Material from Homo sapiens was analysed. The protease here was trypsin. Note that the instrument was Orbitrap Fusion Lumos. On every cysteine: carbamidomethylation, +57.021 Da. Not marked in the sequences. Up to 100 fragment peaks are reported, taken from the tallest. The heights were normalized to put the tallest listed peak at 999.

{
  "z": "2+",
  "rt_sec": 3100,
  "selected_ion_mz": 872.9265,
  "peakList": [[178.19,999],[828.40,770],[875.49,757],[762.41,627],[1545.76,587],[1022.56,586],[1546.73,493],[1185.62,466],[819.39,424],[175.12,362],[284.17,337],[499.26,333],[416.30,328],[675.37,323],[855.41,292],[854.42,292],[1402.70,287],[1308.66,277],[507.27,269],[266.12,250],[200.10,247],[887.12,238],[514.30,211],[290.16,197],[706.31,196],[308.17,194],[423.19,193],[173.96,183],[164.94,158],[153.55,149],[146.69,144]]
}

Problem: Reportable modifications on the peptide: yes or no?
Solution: Modifications to report: none.

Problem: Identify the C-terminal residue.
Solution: Residue: arginine (R).

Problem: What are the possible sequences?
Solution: AQGSTDYFLSSGDKIR
Match confidence: 99%
Close rivals: none

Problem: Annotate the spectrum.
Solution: y1 (175.12), b2 (200.10), y3 (416.30), y4-NH3 (514.30), y6 (675.37), y7 (762.41), y15-H2O^2 (828.40), y8 (875.49), y9 (1022.56), y10 (1185.62), y14 (1545.76)

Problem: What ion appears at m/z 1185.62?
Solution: Ion: y10. m/z: 1185.62. Corresponds to the last 10 residues (YFLSSGDKIR), charge 1+.

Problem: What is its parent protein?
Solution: Phytanoyl-CoA dioxygenase domain-containing protein 1 (PHYHD1, Q5SRE7), residues 63 to 78.